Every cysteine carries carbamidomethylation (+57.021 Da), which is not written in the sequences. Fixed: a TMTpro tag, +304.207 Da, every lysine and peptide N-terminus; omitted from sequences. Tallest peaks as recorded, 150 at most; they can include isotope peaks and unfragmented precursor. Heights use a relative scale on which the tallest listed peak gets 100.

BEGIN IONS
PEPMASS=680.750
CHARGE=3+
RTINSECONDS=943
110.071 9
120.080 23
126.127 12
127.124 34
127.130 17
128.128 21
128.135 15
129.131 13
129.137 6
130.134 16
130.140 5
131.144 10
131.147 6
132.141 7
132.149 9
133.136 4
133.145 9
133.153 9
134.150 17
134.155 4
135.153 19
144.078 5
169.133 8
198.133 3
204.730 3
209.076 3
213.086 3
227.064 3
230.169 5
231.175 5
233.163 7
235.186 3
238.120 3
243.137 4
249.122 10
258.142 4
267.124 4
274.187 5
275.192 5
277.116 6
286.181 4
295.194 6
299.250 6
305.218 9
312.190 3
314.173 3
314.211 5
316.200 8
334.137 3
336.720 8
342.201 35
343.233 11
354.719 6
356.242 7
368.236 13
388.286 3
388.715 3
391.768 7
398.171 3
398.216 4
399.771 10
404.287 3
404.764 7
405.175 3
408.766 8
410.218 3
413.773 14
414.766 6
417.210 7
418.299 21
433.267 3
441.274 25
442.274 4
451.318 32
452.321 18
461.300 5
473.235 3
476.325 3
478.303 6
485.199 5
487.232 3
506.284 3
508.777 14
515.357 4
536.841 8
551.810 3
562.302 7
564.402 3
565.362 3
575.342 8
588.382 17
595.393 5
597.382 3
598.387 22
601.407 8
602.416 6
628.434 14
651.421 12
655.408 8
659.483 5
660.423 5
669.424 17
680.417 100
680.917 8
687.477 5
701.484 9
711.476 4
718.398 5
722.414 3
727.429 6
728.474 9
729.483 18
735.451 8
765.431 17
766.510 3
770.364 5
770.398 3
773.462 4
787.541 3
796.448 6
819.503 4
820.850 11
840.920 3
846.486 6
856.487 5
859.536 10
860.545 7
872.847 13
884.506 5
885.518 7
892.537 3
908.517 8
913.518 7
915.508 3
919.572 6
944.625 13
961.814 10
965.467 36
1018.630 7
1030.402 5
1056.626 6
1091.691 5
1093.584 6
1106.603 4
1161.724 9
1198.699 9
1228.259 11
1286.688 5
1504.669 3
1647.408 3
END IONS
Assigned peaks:
120.080: imm F
126.127: reporter
127.124: reporter
127.130: reporter
128.128: reporter
128.135: reporter
129.131: reporter
129.137: reporter
130.134: reporter
130.140: reporter
131.144: reporter
131.147: reporter
132.141: reporter
132.149: reporter
133.145: reporter
133.153: reporter
134.150: reporter
134.155: reporter
135.153: reporter
418.299: b1
451.318: y1
452.321: y1 13C
598.387: y2
628.434: b3
669.424: y3
701.484: a4
711.476: b4-H2O
729.483: b4
Call: LPLTPVFEGLAFK
Posterior probability: 95%
Formula: C87[13C]14H160N16[15N]4O23
Monoisotopic mass: 2039.2316 Da
Cleavages seen: 6 of 12
Protein match: Nuclear pore complex protein Nup160 (NUP160, Q12769)
Protein positions: 1237-1249
Neutral mass: 2039.228 Da

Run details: Taxon: Homo sapiens. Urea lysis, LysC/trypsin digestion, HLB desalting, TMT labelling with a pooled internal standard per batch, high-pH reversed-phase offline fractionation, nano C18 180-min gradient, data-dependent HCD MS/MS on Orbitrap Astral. Recorded for this sample: run type: fraction series; material: spinal cord tissue; extract: high-pH reversed-phase peptide fraction; fraction: 49. Proteolytic enzyme: trypsin. Fragmentation: HCD; instrument: Orbitrap Astral.